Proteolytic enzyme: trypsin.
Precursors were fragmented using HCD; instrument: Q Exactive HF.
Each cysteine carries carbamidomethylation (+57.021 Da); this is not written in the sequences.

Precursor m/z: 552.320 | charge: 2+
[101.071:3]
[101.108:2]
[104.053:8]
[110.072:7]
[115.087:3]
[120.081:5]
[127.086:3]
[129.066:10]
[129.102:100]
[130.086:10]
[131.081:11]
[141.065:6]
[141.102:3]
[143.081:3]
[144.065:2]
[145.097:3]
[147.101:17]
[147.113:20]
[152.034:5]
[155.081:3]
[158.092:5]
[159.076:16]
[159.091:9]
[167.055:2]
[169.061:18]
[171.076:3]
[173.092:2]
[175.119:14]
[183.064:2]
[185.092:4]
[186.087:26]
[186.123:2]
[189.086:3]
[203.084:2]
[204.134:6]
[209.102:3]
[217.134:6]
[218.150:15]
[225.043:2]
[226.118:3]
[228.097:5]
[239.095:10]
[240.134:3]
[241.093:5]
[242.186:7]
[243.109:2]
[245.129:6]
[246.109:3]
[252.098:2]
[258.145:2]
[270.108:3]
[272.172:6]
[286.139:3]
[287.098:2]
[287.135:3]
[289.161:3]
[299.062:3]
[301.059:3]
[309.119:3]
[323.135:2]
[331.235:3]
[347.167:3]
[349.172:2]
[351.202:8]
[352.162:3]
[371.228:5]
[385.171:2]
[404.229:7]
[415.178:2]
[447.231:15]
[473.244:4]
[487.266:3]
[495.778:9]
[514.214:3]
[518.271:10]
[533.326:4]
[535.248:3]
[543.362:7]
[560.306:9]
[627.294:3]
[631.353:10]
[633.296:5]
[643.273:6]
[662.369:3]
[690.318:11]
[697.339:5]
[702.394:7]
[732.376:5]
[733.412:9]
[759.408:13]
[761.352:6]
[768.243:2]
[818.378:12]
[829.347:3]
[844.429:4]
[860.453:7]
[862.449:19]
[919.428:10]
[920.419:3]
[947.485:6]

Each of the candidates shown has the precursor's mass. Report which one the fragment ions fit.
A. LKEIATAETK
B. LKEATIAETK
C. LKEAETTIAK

LKEAETTIAK, option C.

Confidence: secure
Labelled peaks:
147.113: y1
218.150: y2
331.235: y3
533.326: y5
662.369: y6
733.412: y7
862.449: y8
495.778: y9++
242.186: b2
371.228: b3
129.102: y1-H2O
130.086: y1-NH3
844.429: y8-H2O
487.266: y9-NH3++
101.108: immonium K